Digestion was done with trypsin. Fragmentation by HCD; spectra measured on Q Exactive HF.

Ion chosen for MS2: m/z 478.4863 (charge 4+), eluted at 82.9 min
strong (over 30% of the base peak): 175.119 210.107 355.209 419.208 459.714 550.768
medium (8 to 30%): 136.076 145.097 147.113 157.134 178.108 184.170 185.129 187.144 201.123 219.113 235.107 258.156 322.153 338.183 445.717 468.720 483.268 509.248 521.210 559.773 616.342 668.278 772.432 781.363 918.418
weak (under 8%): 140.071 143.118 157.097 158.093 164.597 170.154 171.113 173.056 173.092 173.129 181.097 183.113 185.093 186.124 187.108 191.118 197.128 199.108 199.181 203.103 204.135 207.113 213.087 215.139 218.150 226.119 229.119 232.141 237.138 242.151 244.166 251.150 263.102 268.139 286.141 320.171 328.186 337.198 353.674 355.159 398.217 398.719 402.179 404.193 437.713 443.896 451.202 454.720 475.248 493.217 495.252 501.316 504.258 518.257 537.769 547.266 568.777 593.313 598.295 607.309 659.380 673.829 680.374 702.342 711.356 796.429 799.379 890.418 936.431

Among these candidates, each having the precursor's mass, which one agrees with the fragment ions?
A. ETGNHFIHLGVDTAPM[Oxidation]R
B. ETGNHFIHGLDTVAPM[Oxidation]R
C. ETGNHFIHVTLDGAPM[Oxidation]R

Answer C: ETGNHFIHVTLDGAPM[Oxidation]R. A count of matched b and y ions gives 8 for A, 8 for B and 10 for C.

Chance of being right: 0.99
Peak assignments:
- y1, 175.12
- y2, 322.15
- y3, 419.21
- y3++, 210.11
- y5, 547.27
- b7, 799.38
- b8, 936.43
- b8++, 468.72
- b9++, 518.26
- b10++, 568.78
- y1-NH3, 158.09
- y2-CH4SO, 258.16
- y3-CH4SO, 355.21
- y3-NH3, 402.18
- y3-CH4SO++, 178.11
- y5-CH4SO, 483.27
- y6-CH4SO, 598.30
- b2-H2O, 213.09
- b5-H2O, 521.21
- b6-H2O, 668.28
- b7-H2O, 781.36
- b8-H2O, 918.42
- b8-H2O++, 459.71
- b9-H2O++, 509.25
- b10-H2O++, 559.77
- b12-H2O++, 673.83
- b13-H2O++, 702.34
- a2, 203.10
- internal GAP, 226.12
- internal LDG, 286.14
- internal HVT-H2O, 320.17
- internal HVT, 338.18
- internal HFI, 398.22